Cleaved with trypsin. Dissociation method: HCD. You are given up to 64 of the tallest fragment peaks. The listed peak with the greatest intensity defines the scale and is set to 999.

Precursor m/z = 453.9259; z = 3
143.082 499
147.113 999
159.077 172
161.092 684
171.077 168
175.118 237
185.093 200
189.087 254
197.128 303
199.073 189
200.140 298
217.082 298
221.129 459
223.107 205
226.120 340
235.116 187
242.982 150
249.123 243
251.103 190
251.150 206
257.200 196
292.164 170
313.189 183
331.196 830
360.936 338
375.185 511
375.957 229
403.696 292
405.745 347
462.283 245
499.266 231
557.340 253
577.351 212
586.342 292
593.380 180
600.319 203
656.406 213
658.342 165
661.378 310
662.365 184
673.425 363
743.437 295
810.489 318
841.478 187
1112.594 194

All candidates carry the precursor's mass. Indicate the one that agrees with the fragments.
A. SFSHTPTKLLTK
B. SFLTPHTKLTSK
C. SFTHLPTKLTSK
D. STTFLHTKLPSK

It is D, STTFLHTKLPSK.

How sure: very strong, 99%
Peak labels: {"147.113": "y1", "331.196": "y3", "161.092": "a2", "673.425": "y6", "405.745": "y7 2+", "810.489": "y7", "586.342": "y10 2+", "189.087": "b2", "462.283": "y8 2+", "499.266": "internal TFLH", "656.406": "y6-NH3", "577.351": "y10-H2O 2+", "313.189": "y3-H2O", "171.077": "b2-H2O"}